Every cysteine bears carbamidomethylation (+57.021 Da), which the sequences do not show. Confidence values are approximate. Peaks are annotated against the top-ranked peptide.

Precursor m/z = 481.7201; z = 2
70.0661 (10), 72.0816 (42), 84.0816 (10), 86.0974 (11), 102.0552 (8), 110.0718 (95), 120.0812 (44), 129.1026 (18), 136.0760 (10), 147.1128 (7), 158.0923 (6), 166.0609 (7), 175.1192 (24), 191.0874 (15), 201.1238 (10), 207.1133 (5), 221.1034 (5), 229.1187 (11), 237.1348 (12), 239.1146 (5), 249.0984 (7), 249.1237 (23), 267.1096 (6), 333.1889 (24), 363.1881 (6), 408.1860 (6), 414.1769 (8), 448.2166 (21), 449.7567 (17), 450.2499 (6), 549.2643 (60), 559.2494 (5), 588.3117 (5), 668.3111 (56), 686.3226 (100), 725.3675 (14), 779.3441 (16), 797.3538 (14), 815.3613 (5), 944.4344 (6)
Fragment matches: 175.1192 y1 +R, 333.1889 y3 +AS, 448.2166 y4 +D, 549.2643 y5 +T, 686.3226 y6 +H, 815.3613 y7 +E, 408.1860 y7++, 414.1769 b3 +FEH, 158.0923 y1-NH3, 668.3111 y6-H2O, 797.3538 y7-H2O, 249.1237 a2, 221.1034 internal HT-H2O, 239.1146 internal HT, 249.0984 internal EH-H2O, 267.1096 internal EH, 102.0552 immonium E, 110.0718 immonium H, 120.0812 immonium F
Suggested sequence: FEHTDASR
Est. probability: 99%
Molecular formula: C40H59N13O15
Calculated mass: 961.4254 Da
Precursor mass error: +0.3 ppm
Intensity explained: 68%
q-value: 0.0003
Protein: Multifunctional cyclase-dehydratase-3-O-methyl transferase TcmN (tcmN1, A0ABY3YTA2)
Residues: 83-90
Neutral mass: 961.426 Da

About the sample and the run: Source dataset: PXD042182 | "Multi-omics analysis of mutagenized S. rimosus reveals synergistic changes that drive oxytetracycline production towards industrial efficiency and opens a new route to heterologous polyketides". Origin (species): Streptomyces rimosus subsp. rimosus. Experimental condition: material: cells. Digestion was done with trypsin. Data acquired on Q Exactive HF. Fragment m/z values are singly charged equivalents where a charge could be assigned, and as recorded otherwise.